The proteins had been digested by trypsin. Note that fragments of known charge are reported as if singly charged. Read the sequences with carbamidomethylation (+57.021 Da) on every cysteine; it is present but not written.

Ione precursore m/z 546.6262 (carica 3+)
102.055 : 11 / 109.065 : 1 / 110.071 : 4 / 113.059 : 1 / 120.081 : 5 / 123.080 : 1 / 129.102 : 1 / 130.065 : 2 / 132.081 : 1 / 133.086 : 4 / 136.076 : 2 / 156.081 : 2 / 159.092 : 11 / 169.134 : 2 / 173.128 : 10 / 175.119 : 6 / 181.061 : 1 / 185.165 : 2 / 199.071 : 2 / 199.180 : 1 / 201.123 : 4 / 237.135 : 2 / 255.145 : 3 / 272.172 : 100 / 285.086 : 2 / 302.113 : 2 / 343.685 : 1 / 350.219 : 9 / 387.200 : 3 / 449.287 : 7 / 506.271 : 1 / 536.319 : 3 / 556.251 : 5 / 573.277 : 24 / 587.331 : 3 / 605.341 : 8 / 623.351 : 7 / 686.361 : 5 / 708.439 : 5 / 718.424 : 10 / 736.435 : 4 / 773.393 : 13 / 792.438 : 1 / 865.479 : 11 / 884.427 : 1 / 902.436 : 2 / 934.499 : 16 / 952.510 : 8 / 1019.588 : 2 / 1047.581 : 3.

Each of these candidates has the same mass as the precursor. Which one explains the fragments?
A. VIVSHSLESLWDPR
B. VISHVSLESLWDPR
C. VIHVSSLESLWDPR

Option C: VIHVSSLESLWDPR. Per candidate, the matched b and y ions number 13 for A, 13 for B and 15 for C.

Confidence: secure, 99%
Explained peaks:
Imm-E: 102.055
Imm-H: 110.071
Imm-W: 159.092
SL-CO internal: 173.128
y1+: 175.119
a2+: 185.165
SL internal: 201.123
HV internal: 237.135
y2-NH3+: 255.145
y2+: 272.172
WD internal: 302.113
y5++: 343.685
b3+: 350.219
y3+: 387.200
b4+: 449.287
b5+: 536.319
y4-NH3+: 556.251
y4+: 573.277
b6-H2O+: 605.341
b6+: 623.351
y5+: 686.361
a7+: 708.439
b7-H2O+: 718.424
b7+: 736.435
y6+: 773.393
b8+: 865.479
y7-H2O+: 884.427
y7+: 902.436
b9-H2O+: 934.499
b9+: 952.510
b10-H2O+: 1047.581